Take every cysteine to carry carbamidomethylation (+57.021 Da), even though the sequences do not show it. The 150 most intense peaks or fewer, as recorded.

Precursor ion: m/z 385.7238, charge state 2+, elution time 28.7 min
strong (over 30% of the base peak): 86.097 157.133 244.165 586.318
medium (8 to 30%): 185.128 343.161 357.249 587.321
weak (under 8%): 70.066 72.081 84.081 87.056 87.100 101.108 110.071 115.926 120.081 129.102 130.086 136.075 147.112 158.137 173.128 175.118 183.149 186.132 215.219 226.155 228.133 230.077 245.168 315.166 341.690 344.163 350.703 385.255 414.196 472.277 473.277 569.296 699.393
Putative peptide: ALNDLPK - 0.99
Mods: none
Theoretical neutral mass: 769.4334 Da
Precursor mass error: -0.5 ppm
Bond coverage: 5 of 6
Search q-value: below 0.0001
Observed mass: 769.433 Da
Interpreted peaks: y1 = 147.112, y2 = 244.165, y3 = 357.249, y4 = 472.277, y5 = 586.318, b2 = 185.128, b4 = 414.196, y1-H2O = 129.102, y1-NH3 = 130.086, y2-H2O = 226.155, y5-NH3 = 569.296, y6-NH3²⁺ = 341.690, a2 = 157.133, internal LN = 228.133, internal ND = 230.077, internal LND = 343.161, imm. P = 70.066, imm. K-NH3 = 84.081, imm. L/I = 86.097, imm. N = 87.056, imm. K = 101.108, imm. L/I isotope = 87.100, a2 isotope = 158.137, b2 isotope = 186.132, y2 isotope = 245.168, internal LND isotope = 344.163, y4 isotope = 473.277, y5 isotope = 587.321

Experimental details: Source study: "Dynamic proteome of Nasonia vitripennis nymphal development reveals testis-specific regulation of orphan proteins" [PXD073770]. Sampled organism(s): Nasonia vitripennis. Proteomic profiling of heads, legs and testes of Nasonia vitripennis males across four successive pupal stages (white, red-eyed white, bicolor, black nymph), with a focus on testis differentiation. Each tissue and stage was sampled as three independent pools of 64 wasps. The protease here was trypsin. Instrument: Q Exactive HF.